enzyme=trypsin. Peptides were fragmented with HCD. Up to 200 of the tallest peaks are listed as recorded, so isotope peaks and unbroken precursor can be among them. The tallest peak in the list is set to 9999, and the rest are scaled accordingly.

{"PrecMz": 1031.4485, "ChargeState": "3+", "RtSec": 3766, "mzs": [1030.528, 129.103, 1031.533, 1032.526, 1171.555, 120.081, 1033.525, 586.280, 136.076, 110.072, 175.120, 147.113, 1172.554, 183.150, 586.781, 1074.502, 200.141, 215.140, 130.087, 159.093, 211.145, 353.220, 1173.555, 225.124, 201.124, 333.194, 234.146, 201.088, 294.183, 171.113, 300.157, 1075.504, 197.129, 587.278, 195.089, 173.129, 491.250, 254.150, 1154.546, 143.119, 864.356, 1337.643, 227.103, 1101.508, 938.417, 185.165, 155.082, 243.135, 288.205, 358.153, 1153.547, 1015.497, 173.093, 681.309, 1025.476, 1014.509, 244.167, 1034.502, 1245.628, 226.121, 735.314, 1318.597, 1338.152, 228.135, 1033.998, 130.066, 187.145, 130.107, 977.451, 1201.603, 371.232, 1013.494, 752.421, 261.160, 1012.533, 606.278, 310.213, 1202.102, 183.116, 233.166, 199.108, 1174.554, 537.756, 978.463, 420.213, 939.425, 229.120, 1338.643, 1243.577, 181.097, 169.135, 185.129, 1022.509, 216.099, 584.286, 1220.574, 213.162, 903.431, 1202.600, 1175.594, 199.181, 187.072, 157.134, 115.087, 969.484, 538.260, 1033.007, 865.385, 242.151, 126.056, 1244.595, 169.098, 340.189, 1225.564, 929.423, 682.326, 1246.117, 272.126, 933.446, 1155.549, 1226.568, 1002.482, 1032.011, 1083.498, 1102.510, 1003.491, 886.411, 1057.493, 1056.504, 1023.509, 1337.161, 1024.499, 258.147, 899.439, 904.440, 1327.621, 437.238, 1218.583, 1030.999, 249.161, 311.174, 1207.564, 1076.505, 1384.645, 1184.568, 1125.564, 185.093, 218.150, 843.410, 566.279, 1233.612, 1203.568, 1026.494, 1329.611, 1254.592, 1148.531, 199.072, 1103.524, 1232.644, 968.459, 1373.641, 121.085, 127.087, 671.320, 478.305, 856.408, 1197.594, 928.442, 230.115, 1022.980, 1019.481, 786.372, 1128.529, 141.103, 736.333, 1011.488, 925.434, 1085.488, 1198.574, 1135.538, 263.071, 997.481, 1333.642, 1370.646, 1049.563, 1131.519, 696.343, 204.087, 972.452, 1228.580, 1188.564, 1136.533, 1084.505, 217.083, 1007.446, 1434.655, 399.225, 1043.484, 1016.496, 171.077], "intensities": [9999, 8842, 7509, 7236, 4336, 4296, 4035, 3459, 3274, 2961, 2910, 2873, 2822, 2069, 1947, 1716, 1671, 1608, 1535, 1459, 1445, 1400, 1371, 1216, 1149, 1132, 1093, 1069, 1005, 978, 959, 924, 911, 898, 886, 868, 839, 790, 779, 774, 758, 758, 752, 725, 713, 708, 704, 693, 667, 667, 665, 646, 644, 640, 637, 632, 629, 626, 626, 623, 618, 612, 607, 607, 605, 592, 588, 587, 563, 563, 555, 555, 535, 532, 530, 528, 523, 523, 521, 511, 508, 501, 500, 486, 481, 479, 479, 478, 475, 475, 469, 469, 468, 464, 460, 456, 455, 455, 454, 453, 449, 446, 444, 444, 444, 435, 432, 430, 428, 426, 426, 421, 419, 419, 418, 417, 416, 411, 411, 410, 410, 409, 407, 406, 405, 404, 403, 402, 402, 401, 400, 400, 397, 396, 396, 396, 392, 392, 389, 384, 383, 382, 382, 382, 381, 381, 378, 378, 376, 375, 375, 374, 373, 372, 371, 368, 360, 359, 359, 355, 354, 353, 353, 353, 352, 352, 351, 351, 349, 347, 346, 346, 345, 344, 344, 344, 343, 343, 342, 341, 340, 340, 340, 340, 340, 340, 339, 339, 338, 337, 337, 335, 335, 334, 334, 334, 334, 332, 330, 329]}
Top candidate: LGLSIDEDEEAAEADTDM[+15.9949]PPLEEDAGESK (confidence 0.99)
Mods: oxidation on M18
Molecular formula: C126H198N30O58S
Monoisotopic mass: 3091.3187 Da
Backbone bonds with an ion: 17 of 28
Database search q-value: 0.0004
Observed mass: 3091.324 Da
Order not shown by the fragments: L1-G2, L3-S4, I5-D8, E13-D17, G26-E27
Labelled peaks:
129.10 y1-H2O+
130.09 y1-NH3+
130.11 y1-H2O+ isotope
143.12 a2+
147.11 y1+
171.11 b2+
173.09 y3-H2O++
234.15 y2+
258.15 int GLS
272.13 int EAA
340.19 int PLE
353.22 b4-H2O+
371.23 b4+
420.21 y4+
491.25 y5+
537.76 y10++
538.26 y10++ isotope
586.28 y11++
586.78 y11++ isotope
587.28 y11++ 2nd isotope
606.28 y6+
681.31 int PPLEED
735.31 y7+
843.41 b8+
864.36 y8+
972.45 b9+
977.45 y9+
978.46 y9+ isotope
1056.50 y10-H2O+
1074.50 y10+
1075.50 y10+ isotope
1076.51 y10+ 2nd isotope
1083.50 b10-H2O+
1084.51 b10-H2O+ isotope
1101.51 b10+
1102.51 b10+ isotope
1153.55 y11-H2O+
1154.55 b11-H2O+
1155.55 b11-H2O+ isotope
1171.56 y11+
1172.55 y11+ isotope
1173.56 y11+ 2nd isotope
1174.55 y11+ 3rd isotope
1225.56 b12-H2O+
1226.57 b12-H2O+ isotope
1243.58 b12+
1254.59 y12-CH4SO+
1318.60 y12+